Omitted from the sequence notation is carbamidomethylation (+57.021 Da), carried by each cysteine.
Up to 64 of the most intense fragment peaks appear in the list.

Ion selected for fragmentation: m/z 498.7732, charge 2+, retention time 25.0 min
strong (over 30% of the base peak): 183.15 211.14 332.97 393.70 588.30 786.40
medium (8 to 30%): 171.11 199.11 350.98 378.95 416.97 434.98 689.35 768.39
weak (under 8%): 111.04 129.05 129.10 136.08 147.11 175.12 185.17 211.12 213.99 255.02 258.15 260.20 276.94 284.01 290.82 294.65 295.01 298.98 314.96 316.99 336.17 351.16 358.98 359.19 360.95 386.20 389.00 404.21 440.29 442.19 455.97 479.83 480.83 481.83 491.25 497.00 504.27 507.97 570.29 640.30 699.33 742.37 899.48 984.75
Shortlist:
- PLPTPSQEK, probability 0.99
Molecular formula: C44H73N11O15; Calculated monoisotopic mass: 995.5288 Da; Error: +3.1 ppm; Share of listed intensity explained: 68%; Observed mass: 995.532 Da; Stretches of unproven order: Q7-E8
Ion assignments: 147.11: y1 | 404.21: y3 | 491.25: y4 | 588.30: y5 | 294.65: y5^2 | 689.35: y6 | 786.40: y7 | 393.70: y7^2 | 899.48: y8 | 211.14: b2 | 129.10: y1-18 | 258.15: y2-18 | 386.20: y3-18 | 570.29: y5-18 | 336.17: y6-18^2 | 768.39: y7-18 | 183.15: a2 | 171.11: PT-28 internal | 199.11: PT internal | 442.19: PSQE internal

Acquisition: The sample under study is from Homo sapiens. Dissociation method: HCD.